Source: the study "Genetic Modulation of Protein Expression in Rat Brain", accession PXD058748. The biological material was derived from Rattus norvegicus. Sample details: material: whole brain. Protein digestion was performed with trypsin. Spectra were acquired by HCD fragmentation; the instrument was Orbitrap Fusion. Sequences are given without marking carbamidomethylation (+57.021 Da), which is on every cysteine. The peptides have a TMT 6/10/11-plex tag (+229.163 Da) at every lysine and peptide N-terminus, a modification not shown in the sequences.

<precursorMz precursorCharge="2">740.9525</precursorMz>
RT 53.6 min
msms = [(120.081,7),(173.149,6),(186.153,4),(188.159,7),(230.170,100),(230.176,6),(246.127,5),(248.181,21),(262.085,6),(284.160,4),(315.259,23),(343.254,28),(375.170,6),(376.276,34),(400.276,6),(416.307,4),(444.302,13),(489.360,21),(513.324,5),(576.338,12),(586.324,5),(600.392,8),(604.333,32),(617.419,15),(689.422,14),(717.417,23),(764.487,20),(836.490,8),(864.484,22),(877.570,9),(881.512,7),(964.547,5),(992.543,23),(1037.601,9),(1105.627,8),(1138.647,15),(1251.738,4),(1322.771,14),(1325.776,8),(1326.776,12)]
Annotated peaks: y1 +K = 376.276, y2 +L = 489.360, y3 +Q = 617.419, y4 +F = 764.487, y5 +L = 877.570, y6 +C = 1037.601, y7 +T = 1138.647, b1 +L = 343.254, b2 +T = 444.302, b3 +C = 604.333, b4 +L = 717.417, b5 +F = 864.484, b6 +Q = 992.543, b7 +L = 1105.627, y3-NH3 = 600.392, b3-H2O = 586.324, a1 = 315.259, a2 = 416.307, a3 = 576.338, a4 = 689.422, a5 = 836.490, a6 = 964.547, internal TC = 262.085, internal TCL = 375.170, Imm-F = 120.081, whole tag = 230.170
Best match: LTCLFQLK - 99%
PTMs: only the fixed ones
Elemental formula: C63[13C]8H119N13[15N]2O16S
Calculated monoisotopic mass: 1479.8889 Da
Mass error: +1.0 ppm
Matched intensity: 81%
Bond coverage: 7 of 7
From protein: Ubiquitin-protein ligase E3C (Ube3c, D3ZHB7)
Protein's organism: Rattus norvegicus
Residues the ladder does not order: none